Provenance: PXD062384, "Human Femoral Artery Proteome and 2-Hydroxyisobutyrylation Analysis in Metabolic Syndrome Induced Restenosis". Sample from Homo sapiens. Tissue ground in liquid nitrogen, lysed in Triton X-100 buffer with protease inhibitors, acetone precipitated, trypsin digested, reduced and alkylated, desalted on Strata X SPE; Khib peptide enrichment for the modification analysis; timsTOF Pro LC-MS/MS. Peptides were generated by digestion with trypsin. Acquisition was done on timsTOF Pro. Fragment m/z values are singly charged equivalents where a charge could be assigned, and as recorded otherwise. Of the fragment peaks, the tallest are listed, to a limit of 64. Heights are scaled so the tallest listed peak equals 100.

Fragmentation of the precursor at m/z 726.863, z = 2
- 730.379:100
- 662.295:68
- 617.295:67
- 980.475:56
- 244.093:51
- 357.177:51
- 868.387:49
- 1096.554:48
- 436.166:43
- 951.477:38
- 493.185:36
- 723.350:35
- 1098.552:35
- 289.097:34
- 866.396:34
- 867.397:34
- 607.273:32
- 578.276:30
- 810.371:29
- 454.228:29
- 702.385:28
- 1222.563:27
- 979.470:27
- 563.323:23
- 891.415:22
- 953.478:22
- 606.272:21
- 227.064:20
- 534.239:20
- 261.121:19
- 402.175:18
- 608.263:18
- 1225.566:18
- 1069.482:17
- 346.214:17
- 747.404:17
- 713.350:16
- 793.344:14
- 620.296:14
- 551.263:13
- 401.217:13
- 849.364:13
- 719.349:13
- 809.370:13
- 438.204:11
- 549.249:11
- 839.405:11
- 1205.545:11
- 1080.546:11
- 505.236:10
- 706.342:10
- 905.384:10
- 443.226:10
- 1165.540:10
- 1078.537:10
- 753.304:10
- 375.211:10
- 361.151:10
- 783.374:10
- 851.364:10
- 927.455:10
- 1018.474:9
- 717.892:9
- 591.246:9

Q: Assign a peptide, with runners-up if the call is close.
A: DQLPYIC(cam)QFGIV
Estimated confidence: secure, 99%

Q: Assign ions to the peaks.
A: {"730.379": "b6", "662.295": "int(PYIC(cam)Q)", "617.295": "b5", "244.093": "b2", "357.177": "b3", "1096.554": "y9", "436.166": "int(C(cam)QF)", "493.185": "int(C(cam)QFG)", "723.350": "y6", "454.228": "b4", "702.385": "a6", "1222.563": "b10", "563.323": "y5", "227.064": "b2-NH3", "534.239": "int(PYIC(cam))", "713.350": "b6-NH3", "809.370": "int(PYIC(cam)QF)", "549.249": "int(IC(cam)QF)", "1205.545": "b10-NH3", "1165.540": "b9", "1018.474": "b8"}

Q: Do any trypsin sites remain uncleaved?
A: None were missed.

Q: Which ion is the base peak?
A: m/z 730.379, ion b6, the first 6 residues (DQLPYI), charge 1+.